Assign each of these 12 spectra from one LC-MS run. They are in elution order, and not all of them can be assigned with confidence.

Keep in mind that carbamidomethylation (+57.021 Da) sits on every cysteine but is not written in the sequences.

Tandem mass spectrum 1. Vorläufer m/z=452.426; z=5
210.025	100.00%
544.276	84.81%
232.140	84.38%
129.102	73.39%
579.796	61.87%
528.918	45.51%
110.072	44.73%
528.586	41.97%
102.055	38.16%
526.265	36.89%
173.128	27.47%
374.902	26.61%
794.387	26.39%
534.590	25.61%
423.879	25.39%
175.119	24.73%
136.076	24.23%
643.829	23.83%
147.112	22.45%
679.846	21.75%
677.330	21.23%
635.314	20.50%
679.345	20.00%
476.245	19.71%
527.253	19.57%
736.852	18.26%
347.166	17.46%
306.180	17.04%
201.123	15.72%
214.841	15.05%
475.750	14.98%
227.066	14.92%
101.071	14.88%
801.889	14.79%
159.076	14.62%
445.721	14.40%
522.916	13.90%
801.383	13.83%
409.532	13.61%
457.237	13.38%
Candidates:
1. KEAQSIEDAQAHRPHNVDGR (99%)
Protein match: RRM domain-containing protein (DPMN_153994, A0A9D4J5B4)
Marked peaks: 175.119 = y1 | 232.140 = y2 | 347.166 = y3 | 794.387 = y7 | 475.750 = y8^2 | 579.796 = y10^2 | 643.829 = y11^2 | 679.345 = y12^2 | 736.852 = y13^2 | 801.383 = y14^2 | 534.590 = y14^3 | 457.237 = b4 | 544.276 = b5 | 635.314 = y11-NH3^2 | 526.265 = b5-H2O | 527.253 = b5-NH3 | 173.128 = SI-CO internal | 201.123 = SI internal | 101.071 = Imm-Q | 102.055 = Imm-E | 110.072 = Imm-H | 679.846 = y12^2+i | 801.889 = y14^2+i

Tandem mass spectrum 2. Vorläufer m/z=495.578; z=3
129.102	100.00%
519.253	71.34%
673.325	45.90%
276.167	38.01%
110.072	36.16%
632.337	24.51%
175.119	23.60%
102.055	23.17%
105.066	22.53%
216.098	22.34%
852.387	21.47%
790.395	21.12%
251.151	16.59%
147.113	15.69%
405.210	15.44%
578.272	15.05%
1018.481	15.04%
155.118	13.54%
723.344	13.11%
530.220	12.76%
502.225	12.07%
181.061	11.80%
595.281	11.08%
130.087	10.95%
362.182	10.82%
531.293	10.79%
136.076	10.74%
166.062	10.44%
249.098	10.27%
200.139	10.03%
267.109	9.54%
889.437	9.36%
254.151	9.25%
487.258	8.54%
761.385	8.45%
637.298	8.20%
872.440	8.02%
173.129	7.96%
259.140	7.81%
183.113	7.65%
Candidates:
1. SQIHEQELNETR selected as M+1 (99%)
Protein match: IF rod domain-containing protein (DPMN_107716, A0A9D4QLA8)
Marked peaks: 175.119 = y1 | 276.167 = y2 | 405.210 = y3 | 519.253 = y4 | 632.337 = y5 | 761.385 = y6 | 889.437 = y7 | 1018.481 = y8 | 578.272 = y9^2 | 216.098 = b2 | 595.281 = b5 | 723.344 = b6 | 852.387 = b7 | 259.140 = y2-NH3 | 502.225 = y4-NH3 | 249.098 = HE-H2O internal | 251.151 = IH internal | 267.109 = HE internal | 102.055 = Imm-E | 110.072 = Imm-H

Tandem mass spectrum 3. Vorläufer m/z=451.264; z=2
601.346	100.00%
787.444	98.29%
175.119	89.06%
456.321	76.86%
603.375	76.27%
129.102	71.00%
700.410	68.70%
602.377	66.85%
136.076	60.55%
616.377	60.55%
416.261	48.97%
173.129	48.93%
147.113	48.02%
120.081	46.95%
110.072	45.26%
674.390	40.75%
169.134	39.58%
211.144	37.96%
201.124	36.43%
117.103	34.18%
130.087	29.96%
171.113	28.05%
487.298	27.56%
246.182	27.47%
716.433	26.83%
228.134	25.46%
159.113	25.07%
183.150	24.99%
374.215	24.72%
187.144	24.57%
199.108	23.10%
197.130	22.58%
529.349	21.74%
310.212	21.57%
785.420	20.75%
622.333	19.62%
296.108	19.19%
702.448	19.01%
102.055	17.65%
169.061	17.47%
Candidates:
1. ISVNIQAR selected as M+1 (90%)
Protein match: Coiled-coil domain-containing protein 6 (DPMN_030891, A0A9D4M189)
Marked peaks: 175.119 = y1 | 374.215 = y3 | 487.298 = y4 | 601.346 = y5 | 700.410 = y6 | 787.444 = y7 | 201.124 = b2 | 173.129 = a2

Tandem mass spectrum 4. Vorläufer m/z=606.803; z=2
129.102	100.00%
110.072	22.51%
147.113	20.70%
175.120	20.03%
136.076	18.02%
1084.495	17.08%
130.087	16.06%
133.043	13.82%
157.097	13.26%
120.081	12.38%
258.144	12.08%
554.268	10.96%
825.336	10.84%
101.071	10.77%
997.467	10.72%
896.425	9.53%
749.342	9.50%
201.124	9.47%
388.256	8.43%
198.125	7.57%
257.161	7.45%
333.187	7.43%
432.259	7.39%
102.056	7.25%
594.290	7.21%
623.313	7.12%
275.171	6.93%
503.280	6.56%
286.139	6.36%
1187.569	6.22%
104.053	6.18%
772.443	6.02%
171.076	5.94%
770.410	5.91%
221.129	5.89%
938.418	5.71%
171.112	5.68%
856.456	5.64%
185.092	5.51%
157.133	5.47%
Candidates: unidentified

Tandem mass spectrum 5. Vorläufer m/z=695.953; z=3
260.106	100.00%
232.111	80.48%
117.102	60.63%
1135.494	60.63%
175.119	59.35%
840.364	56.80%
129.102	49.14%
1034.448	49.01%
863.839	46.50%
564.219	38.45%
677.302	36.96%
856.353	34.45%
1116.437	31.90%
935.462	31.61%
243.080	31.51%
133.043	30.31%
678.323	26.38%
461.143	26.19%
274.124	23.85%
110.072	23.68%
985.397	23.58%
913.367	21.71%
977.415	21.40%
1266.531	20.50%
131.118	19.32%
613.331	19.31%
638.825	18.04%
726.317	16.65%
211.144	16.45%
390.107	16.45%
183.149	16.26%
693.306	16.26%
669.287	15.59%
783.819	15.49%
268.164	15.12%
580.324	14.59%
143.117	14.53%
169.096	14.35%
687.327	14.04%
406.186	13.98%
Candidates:
1. VCVCDNAMTGHYICNDR selected as M+1 (99%)
Protein match: Uncharacterized protein (DPMN_171461, A0A9D4IFL1)
Marked peaks: 175.119 = y1 | 564.219 = y4 | 677.302 = y5 | 840.364 = y6 | 977.415 = y7 | 1034.448 = y8 | 1135.494 = y9 | 1266.531 = y10 | 669.287 = y11^2 | 726.317 = y12^2 | 783.819 = y13^2 | 863.839 = y14^2 | 913.367 = y15^2 | 260.106 = b2 | 232.111 = a2 | 274.124 = IC internal | 390.107 = CDN internal | 461.143 = CDNA internal | 110.072 = Imm-H | 133.043 = Imm-C(cam)

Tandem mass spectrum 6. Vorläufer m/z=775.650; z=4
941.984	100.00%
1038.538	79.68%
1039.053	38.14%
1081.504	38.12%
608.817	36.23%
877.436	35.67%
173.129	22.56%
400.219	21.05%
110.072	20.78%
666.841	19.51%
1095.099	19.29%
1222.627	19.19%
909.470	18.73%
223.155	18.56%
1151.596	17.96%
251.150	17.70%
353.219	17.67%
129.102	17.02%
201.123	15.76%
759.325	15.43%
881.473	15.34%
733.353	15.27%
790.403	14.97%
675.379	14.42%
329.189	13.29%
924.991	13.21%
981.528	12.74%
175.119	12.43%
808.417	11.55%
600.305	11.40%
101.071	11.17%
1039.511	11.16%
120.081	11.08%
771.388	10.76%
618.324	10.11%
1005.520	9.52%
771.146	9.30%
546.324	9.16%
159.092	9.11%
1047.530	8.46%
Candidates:
1. RGDVLSAWCGIRPLVSDPNKSDTQSIAR selected as M+1 (60%)
Marked peaks: 175.119 = y1 | 675.379 = y6 | 790.403 = y7 | 877.436 = y8 | 608.817 = y11^2 | 941.984 = b17^2 | 1047.530 = b19^2 | 329.189 = y6-H2O^2 | 600.305 = y11-NH3^2 | 771.146 = parent-NH3^4 | 173.129 = LS-CO internal | 201.123 = LS internal | 400.219 = QSIA internal | 101.071 = Imm-Q | 159.092 = Imm-W

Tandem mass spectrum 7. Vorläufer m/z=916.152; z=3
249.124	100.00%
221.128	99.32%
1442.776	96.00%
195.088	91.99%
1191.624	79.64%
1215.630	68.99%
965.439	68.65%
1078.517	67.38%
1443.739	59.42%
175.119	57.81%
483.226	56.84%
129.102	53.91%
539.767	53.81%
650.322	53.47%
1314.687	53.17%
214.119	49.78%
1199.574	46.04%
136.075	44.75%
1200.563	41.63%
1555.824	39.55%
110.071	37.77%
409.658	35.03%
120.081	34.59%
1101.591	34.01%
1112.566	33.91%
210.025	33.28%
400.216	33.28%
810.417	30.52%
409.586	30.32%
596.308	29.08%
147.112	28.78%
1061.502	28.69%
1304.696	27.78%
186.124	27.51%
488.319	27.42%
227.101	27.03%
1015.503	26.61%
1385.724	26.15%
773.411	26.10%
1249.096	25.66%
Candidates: not identified

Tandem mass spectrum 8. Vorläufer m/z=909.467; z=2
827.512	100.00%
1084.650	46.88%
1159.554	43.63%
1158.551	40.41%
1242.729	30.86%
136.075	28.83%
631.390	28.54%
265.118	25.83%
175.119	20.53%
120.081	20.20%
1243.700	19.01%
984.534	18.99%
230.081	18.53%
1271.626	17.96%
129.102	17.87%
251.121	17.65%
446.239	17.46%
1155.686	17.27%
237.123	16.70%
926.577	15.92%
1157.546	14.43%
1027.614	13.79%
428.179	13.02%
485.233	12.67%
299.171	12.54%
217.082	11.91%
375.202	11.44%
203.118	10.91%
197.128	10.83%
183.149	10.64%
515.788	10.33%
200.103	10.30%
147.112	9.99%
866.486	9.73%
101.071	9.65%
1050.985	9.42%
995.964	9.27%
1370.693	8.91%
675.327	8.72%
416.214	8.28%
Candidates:
1. TYYM[+15.9949]SAGTVPVPIVFR selected as M+1 (99%)
Protein match: Pyruvate dehydrogenase E1 component subunit beta (DPMN_000470, A0A9D4MHE8)
Marked peaks: 175.119 = y1 | 631.390 = y5 | 827.512 = y7 | 926.577 = y8 | 1027.614 = y9 | 1084.650 = y10 | 1155.686 = y11 | 1242.729 = y12 | 265.118 = b2 | 428.179 = b3 | 237.123 = a2 | 197.128 = VP internal | 120.081 = Imm-F | 136.075 = Imm-Y

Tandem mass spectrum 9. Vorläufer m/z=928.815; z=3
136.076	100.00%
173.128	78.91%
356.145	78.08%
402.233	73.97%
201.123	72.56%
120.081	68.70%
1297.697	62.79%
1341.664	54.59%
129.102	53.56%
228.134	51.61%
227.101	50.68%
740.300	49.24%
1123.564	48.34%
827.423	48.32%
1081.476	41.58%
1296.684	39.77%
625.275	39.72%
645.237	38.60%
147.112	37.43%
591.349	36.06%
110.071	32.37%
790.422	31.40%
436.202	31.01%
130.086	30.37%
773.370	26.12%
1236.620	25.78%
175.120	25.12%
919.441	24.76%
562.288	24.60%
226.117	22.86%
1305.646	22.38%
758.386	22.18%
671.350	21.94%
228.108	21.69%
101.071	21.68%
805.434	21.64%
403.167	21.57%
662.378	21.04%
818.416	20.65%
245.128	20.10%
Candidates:
1. ILHTLSASEGNILEDESAIQILDSSK selected as M+1 (60%)
Marked peaks: 147.112 = y1 | 436.202 = y4 | 790.422 = y7 | 1305.646 = y12 | 1123.564 = b11 | 562.288 = b11^2 | 129.102 = y1-H2O | 130.086 = y1-NH3 | 101.071 = Imm-Q | 110.071 = Imm-H

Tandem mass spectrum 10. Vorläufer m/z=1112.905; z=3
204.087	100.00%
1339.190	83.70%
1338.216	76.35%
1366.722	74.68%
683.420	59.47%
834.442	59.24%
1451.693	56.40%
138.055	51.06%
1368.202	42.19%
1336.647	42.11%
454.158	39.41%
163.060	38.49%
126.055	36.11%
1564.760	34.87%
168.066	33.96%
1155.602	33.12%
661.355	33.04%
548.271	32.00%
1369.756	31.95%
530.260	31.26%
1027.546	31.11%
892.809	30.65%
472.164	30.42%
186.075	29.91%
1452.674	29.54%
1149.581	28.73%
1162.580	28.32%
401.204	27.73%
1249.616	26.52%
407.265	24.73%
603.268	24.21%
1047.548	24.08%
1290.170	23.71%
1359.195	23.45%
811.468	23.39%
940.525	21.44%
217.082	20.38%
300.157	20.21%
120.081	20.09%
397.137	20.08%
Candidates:
1. ESDTGLGPPALWDLAADKQTLQSEQPLQVAR selected as M+2 (90%)
Protein match: 26S protease regulatory subunit 7 (DPMN_124192, A0A9D4GS93)
Marked peaks: 683.420 = y6 | 811.468 = y7 | 940.525 = y8 | 1027.546 = y9 | 1155.602 = y10 | 1369.756 = y12 | 1338.216 = y24^2 | 1366.722 = y25^2 | 217.082 = b2 | 603.268 = b6 | 1452.674 = b14 | 1047.548 = y19-NH3^2 | 472.164 = b5-H2O | 300.157 = DLA internal

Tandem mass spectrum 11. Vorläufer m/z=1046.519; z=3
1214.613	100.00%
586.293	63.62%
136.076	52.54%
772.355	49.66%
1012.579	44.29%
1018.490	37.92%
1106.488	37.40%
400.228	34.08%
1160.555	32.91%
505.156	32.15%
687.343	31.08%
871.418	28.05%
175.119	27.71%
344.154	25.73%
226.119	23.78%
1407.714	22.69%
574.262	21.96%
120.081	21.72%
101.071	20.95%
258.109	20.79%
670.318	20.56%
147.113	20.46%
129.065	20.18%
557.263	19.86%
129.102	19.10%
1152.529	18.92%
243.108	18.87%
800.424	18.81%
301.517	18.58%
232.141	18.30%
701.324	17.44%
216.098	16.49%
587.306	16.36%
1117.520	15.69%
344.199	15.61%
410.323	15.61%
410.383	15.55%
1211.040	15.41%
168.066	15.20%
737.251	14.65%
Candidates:
1. TNQMVLIPAGTFTM[+15.9949]GTNQPVFVADGEGPAR selected as M+2 (75%)
2. TNQMVLIP[+15.9949]AGTFTMGTNQPVFVADGEGPAR selected as M+2 (10%)
Protein match: Sulfatase-modifying factor enzyme-like domain-containing protein (DPMN_121736, A0A9D4GU48)
Marked peaks, taking the likeliest candidate: 175.119 = y1 | 400.228 = y4 | 586.293 = y6 | 701.324 = y7 | 772.355 = y8 | 871.418 = y9 | 1018.490 = y10 | 1214.613 = y12 | 216.098 = b2 | 344.154 = b3 | 574.262 = b5 | 687.343 = b6 | 800.424 = b7 | 670.318 = b6-NH3 | 129.065 = AG internal | 226.119 = QP internal | 243.108 = NQ internal | 344.199 = MVL internal | 101.071 = Imm-Q | 120.081 = Imm-F

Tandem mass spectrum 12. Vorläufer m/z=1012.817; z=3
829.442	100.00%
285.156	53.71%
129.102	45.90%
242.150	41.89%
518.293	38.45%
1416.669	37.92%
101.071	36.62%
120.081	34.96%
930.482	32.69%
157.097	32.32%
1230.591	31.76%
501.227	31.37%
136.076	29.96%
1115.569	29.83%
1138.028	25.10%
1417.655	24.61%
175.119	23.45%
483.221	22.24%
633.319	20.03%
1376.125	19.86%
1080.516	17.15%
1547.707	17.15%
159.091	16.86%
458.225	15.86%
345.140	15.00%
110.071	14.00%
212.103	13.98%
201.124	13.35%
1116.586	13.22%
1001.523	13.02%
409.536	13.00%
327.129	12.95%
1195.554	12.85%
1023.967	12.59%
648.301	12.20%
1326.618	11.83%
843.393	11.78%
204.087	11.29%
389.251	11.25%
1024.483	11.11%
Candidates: unknown

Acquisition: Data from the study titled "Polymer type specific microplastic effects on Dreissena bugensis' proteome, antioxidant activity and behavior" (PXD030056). Biological source: Dreissena rostriformis bugensis. Experimental condition: material: digestive gland. Proteins were digested with trypsin. Which instrument? Q Exactive HF-X.